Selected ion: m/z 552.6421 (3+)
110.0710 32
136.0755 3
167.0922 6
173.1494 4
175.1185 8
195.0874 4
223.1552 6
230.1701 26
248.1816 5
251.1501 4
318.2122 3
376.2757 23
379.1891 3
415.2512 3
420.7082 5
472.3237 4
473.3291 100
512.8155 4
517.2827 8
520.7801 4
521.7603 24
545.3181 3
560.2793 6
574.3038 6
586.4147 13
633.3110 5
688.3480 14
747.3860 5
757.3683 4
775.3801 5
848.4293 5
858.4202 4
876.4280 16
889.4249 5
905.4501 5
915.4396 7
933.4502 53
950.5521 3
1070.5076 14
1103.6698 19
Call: [TMT6plex]-GTEGNSTGHLPK[TMT6plex]
Confidence: near certain, 99%
Formula: C65[13C]8H120N18[15N]2O23
Monoisotopic mass: 1654.9044 Da
Backbone bonds with an ion: 9 of 11
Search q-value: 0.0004
Observed mass: 1654.904 Da
Residues the ladder does not order: G1-E3
Fragment annotation:
376.2757	y1+
473.3291	y2+
586.4147	y3+
517.2827	b3+
574.3038	b4+
688.3480	b5+
775.3801	b6+
876.4280	b7+
933.4502	b8+
1070.5076	b9+
757.3683	b6-H2O+
858.4202	b7-H2O+
915.4396	b8-H2O+
747.3860	a6+
848.4293	a7+
905.4501	a8+
167.0922	internal GH-CO
195.0874	internal GH
223.1552	internal HL-CO
251.1501	internal HL
110.0710	H immonium
230.1701	whole tag

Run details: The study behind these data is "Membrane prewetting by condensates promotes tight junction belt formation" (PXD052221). The analysed material came from Canis lupus familiaris. enzyme=trypsin. Source instrument: Orbitrap Fusion Lumos.